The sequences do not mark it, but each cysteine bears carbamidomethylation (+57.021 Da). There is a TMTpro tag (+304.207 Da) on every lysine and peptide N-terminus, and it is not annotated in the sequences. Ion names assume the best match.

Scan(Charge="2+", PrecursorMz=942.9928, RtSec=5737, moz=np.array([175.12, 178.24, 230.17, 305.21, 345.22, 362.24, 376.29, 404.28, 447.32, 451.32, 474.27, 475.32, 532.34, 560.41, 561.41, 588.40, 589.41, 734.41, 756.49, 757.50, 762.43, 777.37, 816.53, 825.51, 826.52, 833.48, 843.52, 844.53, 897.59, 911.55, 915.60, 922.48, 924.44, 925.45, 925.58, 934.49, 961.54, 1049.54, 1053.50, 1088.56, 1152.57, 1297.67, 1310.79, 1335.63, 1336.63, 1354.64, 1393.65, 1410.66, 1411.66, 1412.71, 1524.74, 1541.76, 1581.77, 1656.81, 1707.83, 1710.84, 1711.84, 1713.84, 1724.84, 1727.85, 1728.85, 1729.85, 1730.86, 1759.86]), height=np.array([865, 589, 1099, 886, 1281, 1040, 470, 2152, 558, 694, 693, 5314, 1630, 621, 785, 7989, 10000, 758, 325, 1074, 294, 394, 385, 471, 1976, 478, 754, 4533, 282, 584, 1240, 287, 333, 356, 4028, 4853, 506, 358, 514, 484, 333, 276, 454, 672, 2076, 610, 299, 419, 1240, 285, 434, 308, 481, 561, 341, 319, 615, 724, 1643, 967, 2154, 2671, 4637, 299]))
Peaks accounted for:
  175.12 y1 +R
  345.22 y3 +GL
  474.27 y4 +E
  777.37 y7 +SSE
  924.44 y8 +F
  1410.66 y12
  362.24 b1 +G
  475.32 b2 +L
  532.34 b3 +G
  734.41 b4 +W(+15.99)
  833.48 b5 +V
  961.54 b6 +Q
  1335.63 y11-H2O
  447.32 a2
  305.21 cleaved tag
  925.45 y8 isotope
Shortlist:
- GLGW(+15.99)VQFSSEEGLR [highly likely]
Mods: oxidation on W4 | Mass error: +0.4 ppm | Share of listed intensity explained: 19% | Order not shown by the fragments: S8-E10, G12-L13

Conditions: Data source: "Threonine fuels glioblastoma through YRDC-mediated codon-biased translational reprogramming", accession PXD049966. The sample is from Homo sapiens. Sample details: strain: GSC456; material: glioblastoma stem cells; health: glioblastoma; fraction: 04. Proteins were proteolysed with trypsin. The measurements used Orbitrap Fusion Lumos as the mass spectrometer and HCD for fragmentation.